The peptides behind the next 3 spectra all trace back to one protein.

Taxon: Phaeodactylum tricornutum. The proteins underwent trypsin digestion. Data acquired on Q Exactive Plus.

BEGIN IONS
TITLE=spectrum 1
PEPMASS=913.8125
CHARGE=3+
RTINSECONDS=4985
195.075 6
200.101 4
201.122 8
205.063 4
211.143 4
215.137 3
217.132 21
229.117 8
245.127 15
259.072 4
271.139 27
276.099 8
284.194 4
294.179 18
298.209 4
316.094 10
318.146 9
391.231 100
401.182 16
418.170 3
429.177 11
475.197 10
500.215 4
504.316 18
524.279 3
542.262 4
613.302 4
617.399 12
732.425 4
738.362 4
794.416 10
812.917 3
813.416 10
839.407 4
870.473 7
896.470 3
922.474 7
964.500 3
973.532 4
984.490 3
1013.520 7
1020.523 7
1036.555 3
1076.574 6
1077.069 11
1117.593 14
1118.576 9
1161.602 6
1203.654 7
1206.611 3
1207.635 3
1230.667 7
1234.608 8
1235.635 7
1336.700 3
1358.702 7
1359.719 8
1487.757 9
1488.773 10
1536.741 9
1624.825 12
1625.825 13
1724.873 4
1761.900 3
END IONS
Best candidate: AAQM[+15.9949]GILALMVHEQLGNVDDILPFK (very high)
Assignments:
294.179  y2
391.231  y3
504.316  y4
617.399  y5
732.425  y6
1117.593  y10
1230.667  y11
1487.757  y13
1624.825  y14
812.917  y14++
1076.574  y19++
271.139  b3
418.170  b4
475.197  b5
524.279  b6-CH4SO
1235.635  b12-NH3
200.101  internal AQ
201.122  internal DI-CO
205.063  internal M[+15.9949]G
211.143  internal LP
217.132  internal PF-CO
229.117  internal DI
245.127  internal PF
276.099  internal QM[+15.9949]
284.194  internal GIL
298.209  internal ILA
318.146  internal M[+15.9949]GI
1077.069  y19++ isotope
1488.773  y13 isotope
1625.825  y14 isotope

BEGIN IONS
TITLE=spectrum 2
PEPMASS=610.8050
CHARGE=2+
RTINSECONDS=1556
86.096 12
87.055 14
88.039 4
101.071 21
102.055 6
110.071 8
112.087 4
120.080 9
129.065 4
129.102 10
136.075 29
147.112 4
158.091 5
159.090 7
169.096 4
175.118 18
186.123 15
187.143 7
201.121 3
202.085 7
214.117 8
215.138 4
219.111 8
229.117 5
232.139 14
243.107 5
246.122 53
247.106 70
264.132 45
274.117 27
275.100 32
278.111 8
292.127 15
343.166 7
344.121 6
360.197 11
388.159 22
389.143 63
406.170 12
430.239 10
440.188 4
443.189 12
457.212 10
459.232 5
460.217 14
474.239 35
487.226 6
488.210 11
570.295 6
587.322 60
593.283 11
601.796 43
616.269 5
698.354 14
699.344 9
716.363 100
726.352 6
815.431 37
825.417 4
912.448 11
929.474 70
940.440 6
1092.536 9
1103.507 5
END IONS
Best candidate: QYNVELNQGR (very high)
Assignments:
175.118  y1
232.139  y2
360.197  y3
474.239  y4
587.322  y5
716.363  y6
815.431  y7
929.474  y8
1092.536  y9
292.127  b2
406.170  b3
158.091  y1-NH3
343.166  y3-NH3
457.212  y4-NH3
570.295  y5-NH3
698.354  y6-H2O
699.344  y6-NH3
912.448  y8-NH3
274.117  b2-H2O
275.100  b2-NH3
388.159  b3-H2O
389.143  b3-NH3
487.226  b4-H2O
488.210  b4-NH3
616.269  b5-H2O
101.071  a1
264.132  a2
601.796  precursor-H2O++
186.123  internal NV-CO
201.121  internal VE-CO
214.117  internal NV
229.117  internal VE
243.107  internal NQ
278.111  internal YN
86.096  imm. L/I
87.055  imm. N
102.055  imm. E
112.087  imm. R-NH3
136.075  imm. Y

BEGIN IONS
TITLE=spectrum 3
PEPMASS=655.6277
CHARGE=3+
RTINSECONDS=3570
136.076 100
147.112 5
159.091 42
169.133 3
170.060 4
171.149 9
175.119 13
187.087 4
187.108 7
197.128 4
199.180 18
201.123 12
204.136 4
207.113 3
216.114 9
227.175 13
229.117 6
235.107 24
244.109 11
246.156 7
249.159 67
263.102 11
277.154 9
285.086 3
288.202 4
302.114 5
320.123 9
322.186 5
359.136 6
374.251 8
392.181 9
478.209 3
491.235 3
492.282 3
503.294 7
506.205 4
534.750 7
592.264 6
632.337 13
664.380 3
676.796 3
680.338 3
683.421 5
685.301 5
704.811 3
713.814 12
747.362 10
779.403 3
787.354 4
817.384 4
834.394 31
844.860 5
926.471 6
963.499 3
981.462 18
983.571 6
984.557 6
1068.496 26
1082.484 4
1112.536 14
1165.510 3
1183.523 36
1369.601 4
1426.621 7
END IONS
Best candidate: YIDFGWDSFSDEEKAR (very high)
Assignments:
175.119  y1
246.156  y2
374.251  y3
503.294  y4
632.337  y5
747.362  y6
834.394  y7
981.462  y8
491.235  y8++
1068.496  y9
534.750  y9++
1183.523  y10
592.264  y10++
1369.601  y11
685.301  y11++
1426.621  y12
713.814  y12++
787.354  y13++
844.860  y14++
277.154  b2
392.181  b3
1165.510  y10-H2O
676.796  y11-NH3++
704.811  y12-H2O++
249.159  a2
201.123  internal ID-CO
207.113  internal SF-CO
216.114  internal GW-CO
229.117  internal ID
235.107  internal SF
244.109  internal GW
263.102  internal DF
302.114  internal WD
320.123  internal DFG
359.136  internal GWD
506.205  internal DFGW
136.076  imm. Y
159.091  imm. W

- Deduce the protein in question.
  Protein fucoxanthin chlorophyll a/c protein (PTTT1_LOCUS16897, A0A8J9S4P9).

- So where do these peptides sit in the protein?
  YIDFGWDSFSDEEKAR (152-167), QYNVELNQGR (168-177), AAQMGILALMVHEQLGNVDDILPFK (178-202).

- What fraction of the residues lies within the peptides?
  That is 51 of 204 residues, so 25%.